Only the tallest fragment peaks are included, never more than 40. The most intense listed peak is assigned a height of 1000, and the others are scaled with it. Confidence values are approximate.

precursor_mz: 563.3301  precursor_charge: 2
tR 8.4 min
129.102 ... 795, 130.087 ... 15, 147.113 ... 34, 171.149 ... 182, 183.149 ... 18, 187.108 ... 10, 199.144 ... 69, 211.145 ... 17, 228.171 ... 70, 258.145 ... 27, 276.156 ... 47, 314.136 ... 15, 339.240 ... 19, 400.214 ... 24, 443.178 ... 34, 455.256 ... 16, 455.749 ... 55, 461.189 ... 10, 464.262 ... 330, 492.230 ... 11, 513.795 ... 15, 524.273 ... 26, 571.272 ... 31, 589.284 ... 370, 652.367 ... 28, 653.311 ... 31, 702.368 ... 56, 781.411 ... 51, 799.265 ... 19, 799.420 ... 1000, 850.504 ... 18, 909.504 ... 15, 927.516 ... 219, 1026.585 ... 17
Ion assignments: 129.102 y1-H2O | 130.087 y1-NH3 | 147.113 y1 | 171.149 a2 | 183.149 PL-CO internal | 199.144 b2 | 211.145 PL internal | 228.171 VK internal | 258.145 y2-H2O | 276.156 y2 | 314.136 PSE internal | 339.240 KPL internal | 400.214 y7++ | 443.178 PSEE internal | 455.256 y8-H2O++ | 455.749 y8-NH3++ | 464.262 y8++ | 492.230 y4 | 513.795 y9++ | 524.273 PLPSE internal | 571.272 y5-H2O | 589.284 y5 | 653.311 PLPSEE internal | 702.368 y6 | 781.411 y7-H2O | 799.420 y7 | 850.504 b8 | 909.504 y8-H2O | 927.516 y8 | 1026.585 y9
Candidate: VVKPLPSEEK [0.99]
Molecular formula: C51H88N12O16; Monoisotopic mass: 1124.6441 Da; Explained intensity: 98%; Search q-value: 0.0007; Precursor neutral mass: 1124.646 Da; Residues whose order the peaks leave open: S7-E8

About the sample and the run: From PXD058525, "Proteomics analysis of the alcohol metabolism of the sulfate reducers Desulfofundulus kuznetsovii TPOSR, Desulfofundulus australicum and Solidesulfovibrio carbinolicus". Sample conditions: organism: Desulfofundulus kuznetsovii; strain: TPOSR; material: cells; genotype: wild type; treatment: electron donor: butanol; dose: 5 mM; medium: sulfate basal medium with cobalt and vitamin B12; time: mid-exponential phase; setting: 55 °C. The protease here was trypsin. The mass spectrometer used was Orbitrap Exploris 480, with HCD as the fragmentation method.